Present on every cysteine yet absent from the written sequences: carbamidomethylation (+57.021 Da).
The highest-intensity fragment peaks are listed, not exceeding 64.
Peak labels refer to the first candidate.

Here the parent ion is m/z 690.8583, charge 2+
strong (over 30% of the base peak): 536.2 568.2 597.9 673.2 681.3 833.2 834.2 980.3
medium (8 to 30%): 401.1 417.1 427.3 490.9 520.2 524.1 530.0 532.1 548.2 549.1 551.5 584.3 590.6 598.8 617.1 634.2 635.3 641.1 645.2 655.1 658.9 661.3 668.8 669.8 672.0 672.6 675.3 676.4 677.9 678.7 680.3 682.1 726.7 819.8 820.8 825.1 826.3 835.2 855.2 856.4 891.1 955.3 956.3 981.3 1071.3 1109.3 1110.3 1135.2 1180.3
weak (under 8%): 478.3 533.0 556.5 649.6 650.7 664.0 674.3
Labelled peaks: y7 (833.2) | y7 iso1 (834.2) | y8 (980.3) | b5 (548.2) | y8 iso1 (981.3) | y10^2 (590.6) | y8^2 (490.9) | y11^2 (634.2) | y9 (1109.3) | b5-H2O (530.0) | b4 (401.1) | b5 iso1 (549.1) | y10 (1180.3) | b6 (645.2) | y9 iso1 (1110.3) | y7^2 (417.1)
Matches:
1. LSAEFPEM[Oxidation]LSIK, 0.99
Theoretical neutral mass: 1379.7007 Da; Precursor mass error: +1.0 ppm; Backbone bonds with an ion: 6 of 11; Observed mass: 1379.702 Da

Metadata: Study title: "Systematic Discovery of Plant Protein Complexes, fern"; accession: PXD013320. The sample comes from Ceratopteris richardii. Digestion protease: trypsin. Acquisition instrument: Orbitrap Fusion. Fragments were measured at unit resolution, so match them within 0.5 m/z.